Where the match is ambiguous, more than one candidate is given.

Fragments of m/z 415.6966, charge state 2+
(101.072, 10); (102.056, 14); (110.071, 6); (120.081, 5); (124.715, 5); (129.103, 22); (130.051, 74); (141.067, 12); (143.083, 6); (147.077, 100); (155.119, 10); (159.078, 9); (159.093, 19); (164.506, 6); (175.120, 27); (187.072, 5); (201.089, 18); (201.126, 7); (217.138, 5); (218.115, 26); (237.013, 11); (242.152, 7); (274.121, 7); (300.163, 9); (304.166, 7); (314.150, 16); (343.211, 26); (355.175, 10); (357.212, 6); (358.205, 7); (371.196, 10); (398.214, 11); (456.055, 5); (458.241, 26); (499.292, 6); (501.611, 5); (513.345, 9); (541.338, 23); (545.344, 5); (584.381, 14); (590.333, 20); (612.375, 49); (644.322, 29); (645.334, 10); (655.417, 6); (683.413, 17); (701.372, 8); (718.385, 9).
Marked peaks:
a(2) 159.078
Imm-W 159.093
y(1) 175.120
b(2) 187.072
y(5)-NH3²⁺ 314.150
y(3) 343.211
y(4) 458.241
y(5) 644.322
Top hit: ADWDAPR
Chance of being right: 95%
Other candidates: nothing close
Elemental formula: C36H51N11O12 | Cleavages seen: 4 of 6 | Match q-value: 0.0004 | Protein match: Inositol-1-monophosphatase (C3Y92_08360, A0A4V0YQR7) | Observed mass: 829.379 Da

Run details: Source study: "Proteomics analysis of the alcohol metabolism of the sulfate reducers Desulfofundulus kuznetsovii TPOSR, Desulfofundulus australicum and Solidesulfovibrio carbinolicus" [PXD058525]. Recorded for this sample: material: cells; genotype: wild type; treatment: electron donor: ethanol; dose: 20 mM; medium: sulfate basal medium with cobalt and vitamin B12; time: mid-exponential phase. Protease: trypsin. Setup: Orbitrap Exploris 480, HCD.